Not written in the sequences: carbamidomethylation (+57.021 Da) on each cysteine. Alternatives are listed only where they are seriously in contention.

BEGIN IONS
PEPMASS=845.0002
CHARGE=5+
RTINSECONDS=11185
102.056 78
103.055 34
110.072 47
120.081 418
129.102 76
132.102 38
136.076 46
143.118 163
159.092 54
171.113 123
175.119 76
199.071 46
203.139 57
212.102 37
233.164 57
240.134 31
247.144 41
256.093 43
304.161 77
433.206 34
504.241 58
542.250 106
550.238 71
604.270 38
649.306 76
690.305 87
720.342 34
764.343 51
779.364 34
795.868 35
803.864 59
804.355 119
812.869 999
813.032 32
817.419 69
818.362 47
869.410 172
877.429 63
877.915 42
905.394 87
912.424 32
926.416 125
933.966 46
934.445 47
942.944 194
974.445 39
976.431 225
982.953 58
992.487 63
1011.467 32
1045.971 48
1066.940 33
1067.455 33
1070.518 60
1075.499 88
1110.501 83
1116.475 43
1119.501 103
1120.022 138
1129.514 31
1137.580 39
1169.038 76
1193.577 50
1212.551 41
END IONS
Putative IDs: {"AVSPPHLDGPPS(+79.97)PRS(+79.97)PVIGSEVFLPNSNHVASGAGEAEER": "more likely than not, 80%", "AVS(+79.97)PPHLDGPPSPRS(+79.97)PVIGSEVFLPNSNHVASGAGEAEER": "less likely, 5%"}
Organism: Homo sapiens
What each peak is (best match): 175.119 y1; 304.161 y2; 433.206 y3; 504.241 y4; 690.305 y6; 818.362 y8; 905.394 y9; 976.431 y10; 1075.499 y11; 1212.551 y12; 764.343 y15 2+; 812.869 y16 2+; 542.250 y16 3+; 869.410 y17 2+; 942.944 y18 2+; 992.487 y19 2+; 171.113 b2; 817.419 b8; 926.416 b17 2+; 982.953 b18 2+; 1011.467 b19 2+; 1119.501 b21 2+; 1169.038 b22 2+; 803.864 y16-H2O 2+; 804.355 y16-NH3 2+; 1120.022 y22-H2O 2+; 240.134 b3-H2O; 779.364 b15-H3PO4 2+; 877.429 b17-H3PO4 2+; 933.966 b18-H3PO4 2+; 974.445 b18-NH3 2+; 1045.971 b20-H2O 2+; 1070.518 b21-H3PO4 2+; 1110.501 b21-H2O 2+; 1193.577 b23-H3PO4 2+; 143.118 a2; 212.102 int PN; 247.144 int VF; 550.238 int PNSNH; 649.306 int PNSNHV; 102.056 imm E; 110.072 imm H; 120.081 imm F

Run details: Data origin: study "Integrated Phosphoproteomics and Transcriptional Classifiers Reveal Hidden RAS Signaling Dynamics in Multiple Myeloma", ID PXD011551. Species of origin: Homo sapiens. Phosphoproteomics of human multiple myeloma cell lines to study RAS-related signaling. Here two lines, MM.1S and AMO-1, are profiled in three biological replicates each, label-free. The sample: health: multiple myeloma; strain: MM.1S; extract: phosphopeptide enrichment (Fe3+-IMAC). The sample was digested using trypsin. Instrument: Q Exactive Plus; fragmentation: HCD.